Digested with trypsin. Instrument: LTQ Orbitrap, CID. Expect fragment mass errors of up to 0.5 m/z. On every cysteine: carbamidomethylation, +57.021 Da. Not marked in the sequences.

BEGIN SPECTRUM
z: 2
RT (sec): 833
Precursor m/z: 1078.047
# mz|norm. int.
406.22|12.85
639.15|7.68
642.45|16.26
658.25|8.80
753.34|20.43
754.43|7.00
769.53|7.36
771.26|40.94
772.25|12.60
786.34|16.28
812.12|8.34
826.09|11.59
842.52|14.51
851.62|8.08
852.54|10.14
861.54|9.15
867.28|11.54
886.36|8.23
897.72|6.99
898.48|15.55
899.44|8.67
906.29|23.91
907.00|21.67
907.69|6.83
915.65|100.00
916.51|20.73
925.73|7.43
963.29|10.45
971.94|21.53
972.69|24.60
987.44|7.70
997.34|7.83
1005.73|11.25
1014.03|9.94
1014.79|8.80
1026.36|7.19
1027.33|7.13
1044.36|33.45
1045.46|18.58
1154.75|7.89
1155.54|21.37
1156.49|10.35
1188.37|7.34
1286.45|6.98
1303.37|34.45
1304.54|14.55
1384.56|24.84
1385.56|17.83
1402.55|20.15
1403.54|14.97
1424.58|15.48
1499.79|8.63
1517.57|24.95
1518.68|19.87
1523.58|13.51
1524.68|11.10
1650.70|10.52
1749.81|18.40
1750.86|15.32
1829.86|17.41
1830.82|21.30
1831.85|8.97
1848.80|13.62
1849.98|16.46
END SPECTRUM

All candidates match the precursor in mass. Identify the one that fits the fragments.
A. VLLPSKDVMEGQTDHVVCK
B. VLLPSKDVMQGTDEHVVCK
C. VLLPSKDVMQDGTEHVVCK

B, i.e. VLLPSKDVMQGTDEHVVCK.

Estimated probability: 0.99
Annotated peaks: {"y6": 771.26, "y7": 886.36, "y8": 987.44, "y9": 1044.36, "y11": 1303.37, "y12": 1402.55, "y13": 1517.57, "y16": 1829.86, "y16(2+)": 915.65, "y17(2+)": 971.94, "b7": 753.34, "b8": 852.54, "b15": 1650.70, "b16": 1749.81, "b17": 1848.80, "y9-H2O": 1026.36, "y11-NH3": 1286.45, "y16-H2O(2+)": 906.29, "b17-H2O": 1830.82, "y3 or b4-NH3": 406.22, "b13 or y12-H2O": 1384.56, "b7 isotope": 754.43, "y6 isotope": 772.25, "y9 isotope": 1045.46, "y11 isotope": 1304.54, "y12 isotope": 1403.54, "y13 isotope": 1518.68, "b16 isotope": 1750.86, "b17 isotope": 1849.98}